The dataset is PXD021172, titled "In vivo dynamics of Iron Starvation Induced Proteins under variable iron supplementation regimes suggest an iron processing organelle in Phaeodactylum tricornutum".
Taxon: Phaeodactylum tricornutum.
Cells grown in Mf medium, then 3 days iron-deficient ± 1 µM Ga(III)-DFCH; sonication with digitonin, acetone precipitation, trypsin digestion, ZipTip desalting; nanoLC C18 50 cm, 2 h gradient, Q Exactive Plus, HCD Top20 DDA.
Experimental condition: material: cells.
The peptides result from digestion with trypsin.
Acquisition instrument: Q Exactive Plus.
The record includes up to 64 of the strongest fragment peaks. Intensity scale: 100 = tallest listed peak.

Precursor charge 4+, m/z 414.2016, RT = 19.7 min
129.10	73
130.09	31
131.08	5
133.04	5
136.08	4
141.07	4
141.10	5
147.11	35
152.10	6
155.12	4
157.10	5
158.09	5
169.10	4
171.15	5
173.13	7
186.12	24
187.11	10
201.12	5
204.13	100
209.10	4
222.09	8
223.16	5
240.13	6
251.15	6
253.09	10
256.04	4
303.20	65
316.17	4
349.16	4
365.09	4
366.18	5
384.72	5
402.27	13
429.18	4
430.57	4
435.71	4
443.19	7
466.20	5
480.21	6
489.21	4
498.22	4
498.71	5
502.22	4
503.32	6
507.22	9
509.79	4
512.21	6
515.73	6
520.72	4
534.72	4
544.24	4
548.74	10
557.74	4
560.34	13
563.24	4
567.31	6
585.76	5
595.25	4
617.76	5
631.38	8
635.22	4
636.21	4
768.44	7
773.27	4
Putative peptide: [Carbamidomethyl]-M[Oxidation]C[Carbamidomethyl]GVDHIHAGTVVGK - leaning
Precursor neutral mass: 1652.777 Da
Annotated peaks: 147.11 is y1+, 204.13 is y2+, 303.20 is y3+, 152.10 is y3++, 402.27 is y4+, 503.32 is y5+, 560.34 is y6+, 768.44 is y8+, 384.72 is y8++, 509.79 is y10++, 567.31 is y11++, 430.57 is y13+++, 365.09 is b2+, 636.21 is b5+, 773.27 is b6+, 512.21 is b8++, 129.10 is y1-H2O+, 130.09 is y1-NH3+, 186.12 is y2-H2O+, 187.11 is y2-NH3+, 617.76 is b11-H2O++, 157.10 is internal GV, 173.13 is internal TV-CO, 201.12 is internal TV, 209.10 is internal HA, 223.16 is internal HI-CO, 251.15 is internal HI, 253.09 is internal DH, 366.18 is internal DHI, 133.04 is imm. C(cam)